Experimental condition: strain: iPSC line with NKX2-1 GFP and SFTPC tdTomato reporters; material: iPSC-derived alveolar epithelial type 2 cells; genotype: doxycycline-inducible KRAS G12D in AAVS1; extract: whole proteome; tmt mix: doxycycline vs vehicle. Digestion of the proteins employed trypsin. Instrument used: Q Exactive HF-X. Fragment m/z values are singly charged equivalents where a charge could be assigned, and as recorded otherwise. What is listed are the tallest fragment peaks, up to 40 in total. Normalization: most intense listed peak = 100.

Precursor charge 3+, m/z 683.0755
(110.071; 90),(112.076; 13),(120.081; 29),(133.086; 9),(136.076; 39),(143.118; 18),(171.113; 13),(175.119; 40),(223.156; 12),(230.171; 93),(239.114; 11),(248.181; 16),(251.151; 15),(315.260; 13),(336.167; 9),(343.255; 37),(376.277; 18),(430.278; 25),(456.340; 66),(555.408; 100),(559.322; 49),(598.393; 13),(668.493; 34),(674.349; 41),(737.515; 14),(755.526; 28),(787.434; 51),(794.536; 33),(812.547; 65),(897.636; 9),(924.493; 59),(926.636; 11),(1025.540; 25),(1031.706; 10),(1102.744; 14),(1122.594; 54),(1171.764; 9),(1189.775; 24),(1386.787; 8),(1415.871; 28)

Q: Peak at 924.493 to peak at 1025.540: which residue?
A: The gap comes to 101.047. The residue that fits is threonine (T), residue mass 101.048.

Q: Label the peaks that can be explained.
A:
110.071 H immonium
143.118 internal GI-CO
171.113 internal GI
175.119 y(1)
223.156 internal HL-CO
230.171 tag ion
239.114 internal TH
251.151 internal HL
315.260 a(1)
336.167 internal PTH
343.255 b(1)
430.278 y(4)
456.340 b(2)
555.408 b(3)
559.322 y(5)
668.493 b(4)
674.349 y(6)
737.515 b(5)-H2O
755.526 b(5)
787.434 y(7)
794.536 b(6)-H2O
812.547 b(6)
924.493 y(8)
1025.540 y(9)
1122.594 y(10)

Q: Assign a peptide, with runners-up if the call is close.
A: [+229.1629]-LLVISGIPTHLDEGVVR
Estimated confidence: 99%

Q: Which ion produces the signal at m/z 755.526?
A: The ion at m/z 755.526 is b(5), corresponding to the first 5 residues (LLVIS), charge 1+.

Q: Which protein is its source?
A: Probable E3 ubiquitin-protein ligase HECTD4 (HECTD4, Q9Y4D8), residues 2976 to 2992.

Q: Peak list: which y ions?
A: y1, y4, y5, y6, y7, y8, y9 and y10.

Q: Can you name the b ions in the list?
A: b1, b2, b3, b4, b5 and b6.